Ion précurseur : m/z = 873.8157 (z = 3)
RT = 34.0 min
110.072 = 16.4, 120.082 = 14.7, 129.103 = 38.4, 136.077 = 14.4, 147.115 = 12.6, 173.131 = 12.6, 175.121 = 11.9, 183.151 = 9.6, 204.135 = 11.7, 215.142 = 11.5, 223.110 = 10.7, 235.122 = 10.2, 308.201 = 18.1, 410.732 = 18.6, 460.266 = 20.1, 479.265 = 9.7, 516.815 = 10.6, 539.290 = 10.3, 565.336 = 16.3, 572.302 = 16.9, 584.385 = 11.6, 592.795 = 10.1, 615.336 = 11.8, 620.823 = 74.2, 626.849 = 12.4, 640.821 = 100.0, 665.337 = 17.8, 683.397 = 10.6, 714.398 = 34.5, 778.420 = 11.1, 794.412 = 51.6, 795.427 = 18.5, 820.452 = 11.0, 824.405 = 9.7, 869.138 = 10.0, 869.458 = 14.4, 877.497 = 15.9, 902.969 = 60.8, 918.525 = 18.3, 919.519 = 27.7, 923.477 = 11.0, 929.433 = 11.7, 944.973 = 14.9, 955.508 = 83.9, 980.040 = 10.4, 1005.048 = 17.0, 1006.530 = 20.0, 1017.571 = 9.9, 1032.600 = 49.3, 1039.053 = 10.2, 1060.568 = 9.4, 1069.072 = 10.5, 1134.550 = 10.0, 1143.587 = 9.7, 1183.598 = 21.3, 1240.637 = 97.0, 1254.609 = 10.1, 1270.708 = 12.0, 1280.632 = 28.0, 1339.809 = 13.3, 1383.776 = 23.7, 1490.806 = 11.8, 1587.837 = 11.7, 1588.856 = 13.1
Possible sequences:
  AHLTIFHVIPPLPPYVNKYEDR: 0.90
Modifications: none
Calculated mass: 2618.4009 Da
Error: +9.3 ppm
Bond coverage: 10 of 21
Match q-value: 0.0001
Order taken from the database: A1-F6, P11-L12, P14-Y15, N17-D21
Marked peaks:
110.072 → immonium H
120.082 → immonium F
136.077 → immonium Y
175.121 → y1
308.201 → int(IPP)
410.732 → b7(2+)
460.266 → b8(2+)
516.815 → b9(2+)
565.336 → b10(2+)
640.821 → y10(2+)
683.397 → b6
794.412 → y13(2+)
820.452 → b7
824.405 → y6
919.519 → b8
923.477 → y7
1032.600 → b9
1183.598 → y9
1280.632 → y10
1339.809 → b12
1490.806 → y12
1587.837 → y13

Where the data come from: This one is from Desulfofundulus sp. TPOSR. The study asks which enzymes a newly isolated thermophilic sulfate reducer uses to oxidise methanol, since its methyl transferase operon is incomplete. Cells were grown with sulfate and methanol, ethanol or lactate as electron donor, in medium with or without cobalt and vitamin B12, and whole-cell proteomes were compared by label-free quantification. Proteins were proteolysed with trypsin. The spectra come from Orbitrap Exploris 480, and fragmentation was by HCD.